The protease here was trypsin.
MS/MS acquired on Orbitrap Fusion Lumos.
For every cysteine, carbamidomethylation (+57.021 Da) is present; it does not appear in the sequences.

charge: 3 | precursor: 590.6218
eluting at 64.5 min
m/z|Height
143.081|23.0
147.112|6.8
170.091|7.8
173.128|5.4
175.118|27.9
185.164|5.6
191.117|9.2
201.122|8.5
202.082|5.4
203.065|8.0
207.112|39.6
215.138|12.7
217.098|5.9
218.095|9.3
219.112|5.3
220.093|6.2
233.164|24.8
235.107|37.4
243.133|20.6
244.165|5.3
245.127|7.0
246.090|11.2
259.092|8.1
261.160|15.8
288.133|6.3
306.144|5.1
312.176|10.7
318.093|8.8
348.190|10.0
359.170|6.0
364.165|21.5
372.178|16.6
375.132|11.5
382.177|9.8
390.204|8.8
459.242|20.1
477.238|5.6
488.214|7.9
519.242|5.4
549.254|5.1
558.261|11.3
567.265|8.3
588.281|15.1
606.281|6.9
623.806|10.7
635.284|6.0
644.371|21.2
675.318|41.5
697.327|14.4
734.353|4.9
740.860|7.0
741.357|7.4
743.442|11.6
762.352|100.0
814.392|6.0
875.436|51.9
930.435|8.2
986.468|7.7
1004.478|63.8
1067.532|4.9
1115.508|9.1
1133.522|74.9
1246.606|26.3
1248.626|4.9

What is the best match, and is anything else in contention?
AAFSFLEELSSEFHR
Conf.: confident, 99%
Other possibilities: n/a

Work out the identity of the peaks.
b2 143.081
int(LS-CO) 173.128
y1 175.118
int(AF-CO) 191.117
int(LS) 201.122
int(FS-CO) 207.112
int(LE-CO) 215.138
int(FS-H2O) 217.098
int(AF) 219.112
int(FL-CO) 233.164
int(FS) 235.107
int(LE) 243.133
int(EE) 259.092
int(FL) 261.160
int(AFS-H2O) 288.133
int(AFS) 306.144
y2 312.176
int(SFL) 348.190
b4-H2O 359.170
int(FSF-H2O) 364.165
int(LEE) 372.178
int(FSF) 382.177
int(FLE) 390.204
y3 459.242
int(FLEE) 519.242
y9-H2O 2+ 558.261
y9 2+ 567.265
y4 588.281
y10 2+ 623.806
y5 675.318
y12 2+ 740.860
y12 2+ isotope 741.357
y6 762.352
y13 2+ 814.392
y7 875.436
y8-H2O 986.468
y8 1004.478
y9-H2O 1115.508
y9 1133.522
y10 1246.606

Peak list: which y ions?
y1, y2, y3, y4, y5, y6, y7, y8, y9, y10, y12 and y13.

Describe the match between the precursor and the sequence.
The m/z calculates to 590.6213, so the error is +0.9 ppm.

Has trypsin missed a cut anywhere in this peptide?
There are none.